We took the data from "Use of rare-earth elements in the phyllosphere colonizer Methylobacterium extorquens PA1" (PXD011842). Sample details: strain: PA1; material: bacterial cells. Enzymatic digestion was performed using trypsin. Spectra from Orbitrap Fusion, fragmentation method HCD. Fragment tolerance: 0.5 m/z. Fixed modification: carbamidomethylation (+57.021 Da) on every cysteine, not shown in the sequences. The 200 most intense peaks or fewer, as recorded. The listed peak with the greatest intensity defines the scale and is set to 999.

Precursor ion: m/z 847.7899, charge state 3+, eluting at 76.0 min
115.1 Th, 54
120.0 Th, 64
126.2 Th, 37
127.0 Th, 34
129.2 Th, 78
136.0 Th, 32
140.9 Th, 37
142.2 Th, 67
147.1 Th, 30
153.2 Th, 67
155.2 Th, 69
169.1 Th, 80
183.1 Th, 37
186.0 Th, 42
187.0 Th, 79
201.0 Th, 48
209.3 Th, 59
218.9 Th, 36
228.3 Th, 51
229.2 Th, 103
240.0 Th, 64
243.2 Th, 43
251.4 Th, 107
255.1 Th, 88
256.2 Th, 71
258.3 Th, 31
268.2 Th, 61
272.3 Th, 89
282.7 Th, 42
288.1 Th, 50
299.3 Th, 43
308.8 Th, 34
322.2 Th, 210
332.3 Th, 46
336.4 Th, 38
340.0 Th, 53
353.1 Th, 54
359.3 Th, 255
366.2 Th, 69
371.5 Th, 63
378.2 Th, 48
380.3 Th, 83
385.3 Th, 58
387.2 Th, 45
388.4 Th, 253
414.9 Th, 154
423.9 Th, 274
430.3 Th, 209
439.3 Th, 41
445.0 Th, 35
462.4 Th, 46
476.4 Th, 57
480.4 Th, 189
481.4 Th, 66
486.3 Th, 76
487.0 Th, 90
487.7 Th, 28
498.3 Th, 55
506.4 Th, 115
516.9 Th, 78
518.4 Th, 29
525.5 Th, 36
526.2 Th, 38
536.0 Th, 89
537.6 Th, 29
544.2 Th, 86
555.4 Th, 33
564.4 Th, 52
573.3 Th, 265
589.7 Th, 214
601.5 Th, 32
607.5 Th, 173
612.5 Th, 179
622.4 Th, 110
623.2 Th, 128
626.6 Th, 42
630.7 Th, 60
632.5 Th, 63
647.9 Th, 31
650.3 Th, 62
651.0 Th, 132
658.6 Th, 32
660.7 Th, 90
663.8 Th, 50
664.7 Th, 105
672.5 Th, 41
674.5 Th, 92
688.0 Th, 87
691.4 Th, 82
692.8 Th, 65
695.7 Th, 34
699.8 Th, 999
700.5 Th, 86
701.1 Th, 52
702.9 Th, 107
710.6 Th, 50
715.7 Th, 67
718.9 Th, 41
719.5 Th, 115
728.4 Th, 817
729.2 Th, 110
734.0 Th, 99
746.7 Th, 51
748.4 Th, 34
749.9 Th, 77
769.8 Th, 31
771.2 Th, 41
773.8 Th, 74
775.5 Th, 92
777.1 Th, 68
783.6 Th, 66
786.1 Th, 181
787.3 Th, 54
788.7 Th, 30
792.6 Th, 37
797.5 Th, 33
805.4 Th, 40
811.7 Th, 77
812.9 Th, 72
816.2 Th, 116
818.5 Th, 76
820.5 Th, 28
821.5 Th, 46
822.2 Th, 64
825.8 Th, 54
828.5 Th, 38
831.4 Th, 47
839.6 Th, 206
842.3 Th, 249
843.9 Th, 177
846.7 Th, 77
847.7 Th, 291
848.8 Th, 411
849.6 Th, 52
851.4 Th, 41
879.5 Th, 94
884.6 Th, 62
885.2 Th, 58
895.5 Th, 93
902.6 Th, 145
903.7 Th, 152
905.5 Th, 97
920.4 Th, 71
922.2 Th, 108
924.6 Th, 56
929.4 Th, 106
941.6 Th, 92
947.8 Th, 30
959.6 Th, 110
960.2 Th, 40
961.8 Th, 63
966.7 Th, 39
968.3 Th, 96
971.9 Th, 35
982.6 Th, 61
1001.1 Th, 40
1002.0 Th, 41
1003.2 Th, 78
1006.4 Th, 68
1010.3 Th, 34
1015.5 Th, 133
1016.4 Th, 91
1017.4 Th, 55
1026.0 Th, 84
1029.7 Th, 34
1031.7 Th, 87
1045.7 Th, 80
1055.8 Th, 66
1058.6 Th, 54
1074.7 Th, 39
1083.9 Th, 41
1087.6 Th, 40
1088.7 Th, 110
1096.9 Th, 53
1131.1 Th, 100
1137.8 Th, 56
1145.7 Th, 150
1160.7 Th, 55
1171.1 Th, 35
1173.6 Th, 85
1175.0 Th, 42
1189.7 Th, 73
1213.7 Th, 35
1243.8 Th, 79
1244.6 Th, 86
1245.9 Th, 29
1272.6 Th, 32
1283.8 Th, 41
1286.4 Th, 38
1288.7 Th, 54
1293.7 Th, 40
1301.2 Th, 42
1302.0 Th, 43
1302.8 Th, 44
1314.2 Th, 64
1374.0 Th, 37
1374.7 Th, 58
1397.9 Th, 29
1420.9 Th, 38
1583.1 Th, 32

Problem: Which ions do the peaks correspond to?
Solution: 272.3: y(2) | 359.3: y(3) | 430.3: y(4) | 672.5: y(6) | 902.6: y(8) | 1015.5: y(9) | 1243.8: y(11) | 622.4: y(11)++ | 651.0: y(12)++ | 1397.9: y(13) | 699.8: y(13)++ | 728.4: y(14)++ | 968.3: y(19)++ | 251.4: b(2) | 322.2: b(3) | 506.4: b(5) | 607.5: b(6) | 775.5: b(8) | 388.4: b(8)++ | 423.9: b(9)++ | 959.6: b(10) | 480.4: b(10)++ | 1087.6: b(11) | 941.6: b(10)-H2O | 612.5: b(13)-H2O++ | 1016.4: y(9) M+1

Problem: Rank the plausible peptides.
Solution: LHAIATPAALQGPGPMIETEIASPR (prob. 99%)

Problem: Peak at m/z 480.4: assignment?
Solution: The ion observed at m/z 480.4 is b(10)++. It represents the first 10 residues (LHAIATPAAL), charge 2+.

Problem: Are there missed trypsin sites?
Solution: No.